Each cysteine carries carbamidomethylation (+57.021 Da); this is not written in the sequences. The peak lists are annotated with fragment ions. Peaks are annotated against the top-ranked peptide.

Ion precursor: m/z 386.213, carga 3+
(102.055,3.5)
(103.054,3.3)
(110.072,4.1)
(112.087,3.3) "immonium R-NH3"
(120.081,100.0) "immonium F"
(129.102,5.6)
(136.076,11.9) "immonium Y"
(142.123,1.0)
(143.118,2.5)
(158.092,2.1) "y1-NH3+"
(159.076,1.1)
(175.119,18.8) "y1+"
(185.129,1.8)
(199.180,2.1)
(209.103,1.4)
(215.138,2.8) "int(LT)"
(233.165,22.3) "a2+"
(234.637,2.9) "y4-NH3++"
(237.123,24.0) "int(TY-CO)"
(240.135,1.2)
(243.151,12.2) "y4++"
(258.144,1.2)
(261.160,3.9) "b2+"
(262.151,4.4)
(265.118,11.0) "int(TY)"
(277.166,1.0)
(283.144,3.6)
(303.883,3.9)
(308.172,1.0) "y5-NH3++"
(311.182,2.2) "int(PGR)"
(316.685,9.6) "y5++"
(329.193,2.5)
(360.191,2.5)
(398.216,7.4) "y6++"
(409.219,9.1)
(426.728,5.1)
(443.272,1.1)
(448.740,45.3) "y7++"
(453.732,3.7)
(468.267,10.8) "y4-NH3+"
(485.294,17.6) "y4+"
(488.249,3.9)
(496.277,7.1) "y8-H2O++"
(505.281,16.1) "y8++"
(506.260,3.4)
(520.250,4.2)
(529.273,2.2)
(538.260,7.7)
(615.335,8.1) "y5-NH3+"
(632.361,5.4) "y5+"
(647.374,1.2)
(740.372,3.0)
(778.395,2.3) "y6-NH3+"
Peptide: FLTYFPGRR - 99%
Cleavages seen: 6 of 8 | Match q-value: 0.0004 | Measured neutral mass: 1155.617 Da | Order not shown by the fragments: P6-R8

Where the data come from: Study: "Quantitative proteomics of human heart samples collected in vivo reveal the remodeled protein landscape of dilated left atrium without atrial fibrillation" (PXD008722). The sample analysed here came from Homo sapiens. Sample conditions: material: right atrium biopsy; clinical group: mitral valve regurgitation; fraction: 8. Proteins were proteolysed with trypsin. Instrument and fragmentation method: Q Exactive, HCD.